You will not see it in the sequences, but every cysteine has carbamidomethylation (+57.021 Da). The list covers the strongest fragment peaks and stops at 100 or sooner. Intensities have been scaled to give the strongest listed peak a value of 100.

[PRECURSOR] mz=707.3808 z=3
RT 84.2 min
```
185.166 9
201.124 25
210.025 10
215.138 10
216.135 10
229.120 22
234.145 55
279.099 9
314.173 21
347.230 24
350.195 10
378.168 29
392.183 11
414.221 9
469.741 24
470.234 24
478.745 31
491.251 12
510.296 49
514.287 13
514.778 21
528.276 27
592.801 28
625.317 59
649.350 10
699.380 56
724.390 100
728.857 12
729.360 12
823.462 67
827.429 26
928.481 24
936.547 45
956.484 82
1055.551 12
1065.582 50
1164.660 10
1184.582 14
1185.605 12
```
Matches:
1. KLRGEDQEVELVVDYISK - 99%
PTMs: none
Bonds covered: 11 of 17
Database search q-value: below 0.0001
Neutral mass: 2119.121 Da
Order taken from the database: K1-D6, S17-K18
Marked peaks:
m/z 234.145: y2
m/z 347.230: y3
m/z 510.296: y4
m/z 625.317: y5
m/z 724.390: y6
m/z 823.462: y7
m/z 936.547: y8
m/z 1065.582: y9
m/z 1164.660: y10
m/z 699.380: b6
m/z 350.195: b6^2
m/z 827.429: b7
m/z 414.221: b7^2
m/z 956.484: b8
m/z 478.745: b8^2
m/z 1055.551: b9
m/z 528.276: b9^2
m/z 1184.582: b10
m/z 592.801: b10^2
m/z 649.350: b11^2
m/z 216.135: y2-H2O
m/z 469.741: b8-H2O^2
m/z 470.234: b8-NH3^2
m/z 928.481: a8
m/z 201.124: internal IS
m/z 229.120: internal EV
m/z 279.099: internal DY
m/z 314.173: internal VVD
m/z 378.168: internal VDY
m/z 392.183: internal DYI
m/z 491.251: internal VDYI

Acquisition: Digestion: trypsin. The data come from Q Exactive.